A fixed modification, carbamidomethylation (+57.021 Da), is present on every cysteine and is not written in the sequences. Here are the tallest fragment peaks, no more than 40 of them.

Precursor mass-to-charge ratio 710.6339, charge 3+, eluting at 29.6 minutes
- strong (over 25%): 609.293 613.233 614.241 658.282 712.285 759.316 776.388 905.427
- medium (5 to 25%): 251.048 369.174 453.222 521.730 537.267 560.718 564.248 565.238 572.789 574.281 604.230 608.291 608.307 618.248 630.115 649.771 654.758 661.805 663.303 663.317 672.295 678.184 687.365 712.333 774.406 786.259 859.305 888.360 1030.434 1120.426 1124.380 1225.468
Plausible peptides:
1. VPGPAEGPAEPAAEAS[Phospho]DEAER: 0.90
Calculated mass: 2128.8950 Da
Intensity explained: 44%
Bond coverage: 4 of 20
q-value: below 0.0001
Protein match: Transmembrane protein 132A (TMEM132A, Q24JP5)
Position in protein: 514-534
Protein's organism: Homo sapiens
Residues the ladder does not order: V1-G7, P8-A9, P11-A15, S16-R21
Peak labels: [(786.259, "y6"), (1225.468, "y11"), (613.233, "y11^2+"), (608.307, "b7"), (776.388, "b9 +PA"), (905.427, "b10 +E"), (759.316, "y7-H3PO4"), (888.360, "y8-H3PO4"), (1030.434, "y10-H3PO4"), (564.248, "y11-H3PO4^2+"), (604.230, "y11-H2O^2+"), (369.174, "int AEPA")]

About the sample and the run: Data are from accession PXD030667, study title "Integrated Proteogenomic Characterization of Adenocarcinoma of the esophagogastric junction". Sample from Homo sapiens. Proteogenomic study of adenocarcinoma of the esophagogastric junction (AEG), profiling the proteome and phosphoproteome of tumor tissues and paired normal adjacent tissues from 103 untreated patients. Tumor versus normal differences and proteomic subtypes of tumors were examined. Protease for the digest: trypsin. The instrument was autoflex.